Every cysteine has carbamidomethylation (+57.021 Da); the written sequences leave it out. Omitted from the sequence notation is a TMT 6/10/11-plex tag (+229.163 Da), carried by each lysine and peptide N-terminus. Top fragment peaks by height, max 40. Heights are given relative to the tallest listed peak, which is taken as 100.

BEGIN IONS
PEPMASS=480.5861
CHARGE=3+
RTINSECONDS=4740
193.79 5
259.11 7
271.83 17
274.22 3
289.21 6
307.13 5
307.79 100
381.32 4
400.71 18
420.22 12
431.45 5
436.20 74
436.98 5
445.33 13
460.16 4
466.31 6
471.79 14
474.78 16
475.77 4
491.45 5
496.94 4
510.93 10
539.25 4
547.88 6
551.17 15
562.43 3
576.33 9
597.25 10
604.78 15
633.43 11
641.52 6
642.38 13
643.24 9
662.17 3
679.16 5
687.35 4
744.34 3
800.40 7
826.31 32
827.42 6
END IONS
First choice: RLDFQMMGGR [0.99]
Mods: only the fixed ones
Formula: C58[13C]4H103N18[15N]O16S2
Calculated mass: 1438.7376 Da
Error: -0.8 ppm
Bond coverage: 8 of 9
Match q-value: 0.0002
From protein: Xanthine dehydrogenase (PAPYR_7178, A0ABQ8UI25)
Location: 785-794
Protein's organism: Paratrimastix pyriformis
Precursor neutral mass: 1438.736 Da
Peak labels: 193.79 b1++, 289.21 y3+, 307.79 b3++, 381.32 b4++, 420.22 y4+, 436.20 b5-H2O++, 445.33 b5++, 474.78 p-H2O+++, 510.93 b6++, 551.17 y5+, 576.33 b7++, 597.25 b3-NH3+, 604.78 b8++, 633.43 b9++, 679.16 y6+, 744.34 b4-NH3+, 826.31 y7+, 827.42 y7+ isotope

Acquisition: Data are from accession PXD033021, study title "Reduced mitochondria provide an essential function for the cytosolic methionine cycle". Sample: Paratrimastix pyriformis. Conditions of this sample: material: cells; tmt channels: differential centrifugation subcellular fractions (LOPIT). The proteins were cleaved with trypsin. Instrument used: Orbitrap Fusion. Fragmentation used: CID. Fragment m/z values are accurate only to about 0.5.